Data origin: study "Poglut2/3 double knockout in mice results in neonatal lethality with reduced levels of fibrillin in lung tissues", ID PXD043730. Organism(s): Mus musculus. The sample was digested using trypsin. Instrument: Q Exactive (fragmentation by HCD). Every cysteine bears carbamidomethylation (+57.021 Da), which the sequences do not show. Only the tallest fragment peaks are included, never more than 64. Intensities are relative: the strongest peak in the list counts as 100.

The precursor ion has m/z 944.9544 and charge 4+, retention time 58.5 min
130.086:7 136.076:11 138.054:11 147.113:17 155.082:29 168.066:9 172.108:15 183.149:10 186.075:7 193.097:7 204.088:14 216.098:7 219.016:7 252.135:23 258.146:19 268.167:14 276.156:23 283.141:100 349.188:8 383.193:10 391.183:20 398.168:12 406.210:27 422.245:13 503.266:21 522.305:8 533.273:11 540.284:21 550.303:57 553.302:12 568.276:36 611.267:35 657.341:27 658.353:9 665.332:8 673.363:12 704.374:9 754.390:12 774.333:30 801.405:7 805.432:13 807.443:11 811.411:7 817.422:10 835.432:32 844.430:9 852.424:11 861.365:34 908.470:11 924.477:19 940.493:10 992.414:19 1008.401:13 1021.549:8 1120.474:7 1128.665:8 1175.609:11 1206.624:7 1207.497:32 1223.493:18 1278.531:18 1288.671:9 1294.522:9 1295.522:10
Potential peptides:
1) DGIPGQPGLP[Oxidation]GPPGPPGPPGPPGLGGNFASQMSYGYDEK at M+1 20%
2) DGIPGQPGLPGPP[Oxidation]GPPGPPGPPGLGGNFASQMSYGYDEK at M+1 20%
3) DGIPGQPGLPGPPGPP[Oxidation]GPPGPPGLGGNFASQMSYGYDEK at M+1 20%
4) DGIPGQPGLPGPPGPPGPP[Oxidation]GPPGLGGNFASQMSYGYDEK at M+1 10%
These differ only in where the modification sits.
Observed mass: 3775.788 Da (M+1 peak)
Marked peaks (top candidate):
147.113	y1+
276.156	y2+
391.183	y3+
611.267	y5+
774.333	y6+
861.365	y7+
992.414	y8+
1120.474	y9+
1207.497	y10+
1278.531	y11+
383.193	b4+
568.276	b6+
665.332	b7+
835.432	b9+
130.086	y1-NH3+
817.422	b9-H2O+
258.146	a3+
807.443	a9+
252.135	int GPP
268.167	int GIP
283.141	int PGQ
349.188	int PPGP
406.210	int PGPPG
503.266	int PPGPPG
550.303	int PGQPGL
136.076	imm(Y)